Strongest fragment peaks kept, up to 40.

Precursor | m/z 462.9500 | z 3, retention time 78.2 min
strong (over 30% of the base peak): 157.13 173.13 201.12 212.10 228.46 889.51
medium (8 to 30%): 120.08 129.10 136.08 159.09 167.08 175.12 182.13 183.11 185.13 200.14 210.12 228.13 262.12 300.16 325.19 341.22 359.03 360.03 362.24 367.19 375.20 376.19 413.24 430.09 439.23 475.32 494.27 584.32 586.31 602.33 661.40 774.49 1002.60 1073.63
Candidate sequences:
* SLLAIDLWLSKK | near certain
Chemical formula: C66H111N15O17
Precursor error: -0.0 ppm
Neutral mass: 1385.828 Da
Order not fixed by the main ion series: S1-L2, S10-K12
Peak identities: 129.10 -> y1-H2O | 159.09 -> imm. W | 173.13 -> a2 | 183.11 -> b2-H2O | 201.12 -> b2 | 362.24 -> y3 | 413.24 -> int LAID | 475.32 -> y4 | 661.40 -> y5 | 774.49 -> y6 | 889.51 -> y7 | 1002.60 -> y8 | 1073.63 -> y9

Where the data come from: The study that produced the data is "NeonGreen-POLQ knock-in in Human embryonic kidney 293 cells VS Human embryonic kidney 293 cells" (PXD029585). Sample origin: Homo sapiens. Conditions of this sample: strain: HEK-293T; material: nuclear extract; extract: mNeonGreen-Trap immunoprecipitation. Proteins were subjected to digestion with trypsin. MS2 spectra: HCD, acquired on Orbitrap Exploris 480.